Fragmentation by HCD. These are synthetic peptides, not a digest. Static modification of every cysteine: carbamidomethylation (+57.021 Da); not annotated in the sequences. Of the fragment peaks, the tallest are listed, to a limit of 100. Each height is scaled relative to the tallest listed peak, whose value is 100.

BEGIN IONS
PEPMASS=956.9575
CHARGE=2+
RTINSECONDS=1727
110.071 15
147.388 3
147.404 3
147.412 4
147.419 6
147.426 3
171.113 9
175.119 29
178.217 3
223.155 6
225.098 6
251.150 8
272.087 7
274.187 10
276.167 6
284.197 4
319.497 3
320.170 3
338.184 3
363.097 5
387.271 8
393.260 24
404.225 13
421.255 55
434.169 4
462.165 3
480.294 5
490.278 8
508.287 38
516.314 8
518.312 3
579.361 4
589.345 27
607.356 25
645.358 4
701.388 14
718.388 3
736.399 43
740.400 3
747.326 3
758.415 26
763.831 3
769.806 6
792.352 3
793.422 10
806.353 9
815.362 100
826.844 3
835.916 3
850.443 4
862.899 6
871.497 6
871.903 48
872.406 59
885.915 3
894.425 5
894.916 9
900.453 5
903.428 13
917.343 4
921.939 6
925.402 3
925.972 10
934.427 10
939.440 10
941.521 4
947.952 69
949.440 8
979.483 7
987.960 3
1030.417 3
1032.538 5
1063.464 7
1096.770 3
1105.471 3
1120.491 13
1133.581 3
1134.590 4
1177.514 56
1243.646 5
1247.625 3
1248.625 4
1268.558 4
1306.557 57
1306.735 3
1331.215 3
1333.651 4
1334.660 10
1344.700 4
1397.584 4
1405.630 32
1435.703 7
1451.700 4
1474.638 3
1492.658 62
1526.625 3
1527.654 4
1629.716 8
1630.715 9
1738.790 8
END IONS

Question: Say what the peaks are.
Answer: 175.12 -> y1+, 274.19 -> y2+, 387.27 -> y3+, 516.31 -> y4+, 645.36 -> y5+, 934.43 -> y7+, 1063.46 -> y8+, 1120.49 -> y9+, 1177.51 -> y10+, 1306.56 -> y11+, 1405.63 -> y12+, 1492.66 -> y13+, 1629.72 -> y14+, 815.36 -> y14++, 871.90 -> y15++, 171.11 -> b2+, 284.20 -> b3+, 421.26 -> b4+, 508.29 -> b5+, 607.36 -> b6+, 736.40 -> b7+, 793.42 -> b8+, 850.44 -> b9+, 979.48 -> b10+, 1268.56 -> b12+, 763.83 -> b14++, 1738.79 -> b16+, 1474.64 -> y13-H2O+, 806.35 -> y14-H2O++, 862.90 -> y15-H2O++, 490.28 -> b5-H2O+, 589.35 -> b6-H2O+, 718.39 -> b7-H2O+, 393.26 -> a4+, 480.29 -> a5+, 579.36 -> a6+, 947.95 -> prec-H2O++, 223.16 -> internal-LH-CO, 225.10 -> internal-HS, 251.15 -> internal-LH, 320.17 -> internal-LHS-H2O, 338.18 -> internal-LHS, 110.07 -> imm. H, 872.41 -> y15++ iso1, 1630.72 -> y14+ iso1

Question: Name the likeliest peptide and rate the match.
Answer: AVLHSVEGGECEEEIVR
Estimated probability: 0.99

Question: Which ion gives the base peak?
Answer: m/z 815.362 is assigned as y14++, that is, the last 14 residues (HSVEGGECEEEIVR), charge 2+.

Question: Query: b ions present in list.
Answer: b2, b3, b4, b5, b6, b7, b8, b9, b10, b12, b14 and b16.

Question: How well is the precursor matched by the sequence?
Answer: The calculated value is m/z 956.9571, and the resulting error is +0.4 ppm.

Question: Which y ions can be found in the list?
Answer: y1, y2, y3, y4, y5, y7, y8, y9, y10, y11, y12, y13, y14 and y15.